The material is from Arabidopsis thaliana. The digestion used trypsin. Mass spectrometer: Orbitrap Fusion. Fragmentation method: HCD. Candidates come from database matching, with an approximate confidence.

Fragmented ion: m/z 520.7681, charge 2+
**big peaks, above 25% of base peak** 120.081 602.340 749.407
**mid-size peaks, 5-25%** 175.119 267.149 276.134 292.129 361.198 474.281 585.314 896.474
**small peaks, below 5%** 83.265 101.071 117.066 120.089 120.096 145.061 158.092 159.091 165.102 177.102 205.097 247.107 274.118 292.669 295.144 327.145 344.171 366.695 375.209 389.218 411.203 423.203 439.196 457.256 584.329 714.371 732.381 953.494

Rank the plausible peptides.
SGFFQIWR
Match confidence: 99%
Other possibilities: none close

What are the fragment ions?
120.081 -> imm. F, 749.407 -> y(5), 602.340 -> y(4), 474.281 -> y(3), 361.198 -> y(2), 292.129 -> b(3), 175.119 -> y(1), 267.149 -> internal FF-CO, 896.474 -> y(6), 585.314 -> y(4)-NH3, 276.134 -> internal FQ, 344.171 -> y(2)-NH3, 145.061 -> b(2), 953.494 -> y(7), 584.329 -> y(4)-H2O, 177.102 -> internal GF-CO, 732.381 -> y(5)-NH3, 117.066 -> a(2), 375.209 -> y(5)++, 295.144 -> internal FF, 411.203 -> a(4), 366.695 -> y(5)-NH3++, 101.071 -> imm. Q, 423.203 -> internal FFQ, 389.218 -> internal FQI, 457.256 -> y(3)-NH3, 159.091 -> imm. W, 274.118 -> b(3)-H2O, 439.196 -> b(4), 205.097 -> internal GF, 158.092 -> y(1)-NH3

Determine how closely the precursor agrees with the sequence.
The error is -2.2 ppm relative to the theoretical m/z of 520.7693.

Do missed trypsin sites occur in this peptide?
There are none.